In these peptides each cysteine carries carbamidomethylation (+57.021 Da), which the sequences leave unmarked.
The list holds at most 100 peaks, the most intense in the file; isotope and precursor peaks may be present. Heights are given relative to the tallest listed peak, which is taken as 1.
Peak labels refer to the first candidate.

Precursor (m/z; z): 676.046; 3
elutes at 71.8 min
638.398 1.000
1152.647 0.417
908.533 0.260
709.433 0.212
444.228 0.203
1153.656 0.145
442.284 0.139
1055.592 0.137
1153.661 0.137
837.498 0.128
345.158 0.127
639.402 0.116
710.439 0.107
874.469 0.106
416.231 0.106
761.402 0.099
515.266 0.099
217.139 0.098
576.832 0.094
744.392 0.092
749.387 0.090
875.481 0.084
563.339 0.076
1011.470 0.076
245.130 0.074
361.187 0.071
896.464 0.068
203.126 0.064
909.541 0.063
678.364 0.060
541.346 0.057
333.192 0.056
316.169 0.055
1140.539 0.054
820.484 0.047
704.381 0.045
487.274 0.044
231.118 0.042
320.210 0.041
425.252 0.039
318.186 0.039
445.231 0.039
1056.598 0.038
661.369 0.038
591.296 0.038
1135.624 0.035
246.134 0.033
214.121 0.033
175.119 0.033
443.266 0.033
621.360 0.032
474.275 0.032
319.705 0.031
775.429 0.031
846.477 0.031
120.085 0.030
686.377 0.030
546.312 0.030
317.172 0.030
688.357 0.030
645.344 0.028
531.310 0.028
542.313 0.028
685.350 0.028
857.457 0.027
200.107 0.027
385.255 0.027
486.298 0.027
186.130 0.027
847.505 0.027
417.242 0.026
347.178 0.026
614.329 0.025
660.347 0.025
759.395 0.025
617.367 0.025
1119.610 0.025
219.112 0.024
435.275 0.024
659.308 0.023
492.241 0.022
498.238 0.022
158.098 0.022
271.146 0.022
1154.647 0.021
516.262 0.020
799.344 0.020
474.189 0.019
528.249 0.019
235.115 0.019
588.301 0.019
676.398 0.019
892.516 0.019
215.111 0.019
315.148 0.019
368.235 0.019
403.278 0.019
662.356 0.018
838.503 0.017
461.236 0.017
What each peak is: y1 175.119; VN internal 214.121; FA internal 219.112; b2 231.118; PF internal 245.130; PFA internal 316.169; y6++ 319.705; b3 345.158; NVF internal 361.187; y3-NH3 368.235; y3 385.255; a4 416.231; y4-NH3 425.252; y4 442.284; b4 444.228; b4 isotope 445.231; NVFL internal 474.275; y5 541.346; y11++ 576.832; b5 591.296; y6-NH3 621.360; y6 638.398; y6 isotope 639.402; b6-H2O 686.377; b6 704.381; y7 709.433; y7 isotope 710.439; b7 761.402; y8-NH3 820.484; y8 837.498; y8 isotope 838.503; b8-NH3 857.457; b8 874.469; y9 908.533; y9 isotope 909.541; y10 1055.592; y10 isotope 1056.598; y11-NH3 1135.624; y11 1152.647; y11 isotope 1153.656
Interpretation: MVNVFLGIPFAQAPVGPLR, 0.99
PTMs: none
Calculated mass: 2025.1234 Da
Bonds covered: 16 of 18
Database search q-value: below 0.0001
Precursor neutral mass: 2025.116 Da
Order taken from the database: M1-V2, P17-L18

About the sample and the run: Cleaved with trypsin.